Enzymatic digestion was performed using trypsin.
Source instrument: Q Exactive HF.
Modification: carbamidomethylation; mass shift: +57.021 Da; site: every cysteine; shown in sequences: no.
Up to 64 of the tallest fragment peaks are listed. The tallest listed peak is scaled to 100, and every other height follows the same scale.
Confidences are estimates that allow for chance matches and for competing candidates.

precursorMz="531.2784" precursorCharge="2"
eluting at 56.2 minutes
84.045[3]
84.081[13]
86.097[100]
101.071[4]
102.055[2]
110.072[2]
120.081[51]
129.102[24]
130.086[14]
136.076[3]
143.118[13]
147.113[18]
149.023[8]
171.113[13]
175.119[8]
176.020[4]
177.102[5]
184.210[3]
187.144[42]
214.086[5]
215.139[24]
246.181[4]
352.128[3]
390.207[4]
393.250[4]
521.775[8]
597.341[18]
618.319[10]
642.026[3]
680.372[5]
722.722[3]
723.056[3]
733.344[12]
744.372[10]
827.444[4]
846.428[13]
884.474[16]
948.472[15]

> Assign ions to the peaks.
86.10: imm. L/I, 120.08: imm. F, 129.10: y1-H2O, 147.11: y1, 597.34: y5, 948.47: y8, 130.09: y1-NH3, 84.08: imm. K-NH3, 143.12: a2, 171.11: b2, 744.37: y6, 680.37: y6-CH4SO, 393.25: y3, 827.44: y7-CH4SO, 246.18: y2

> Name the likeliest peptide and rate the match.
LGFM(+15.99)GFFVK 0.99

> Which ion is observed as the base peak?
Ion: imm. L/I. m/z: 86.097. Corresponds to the immonium ion of leucine or isoleucine.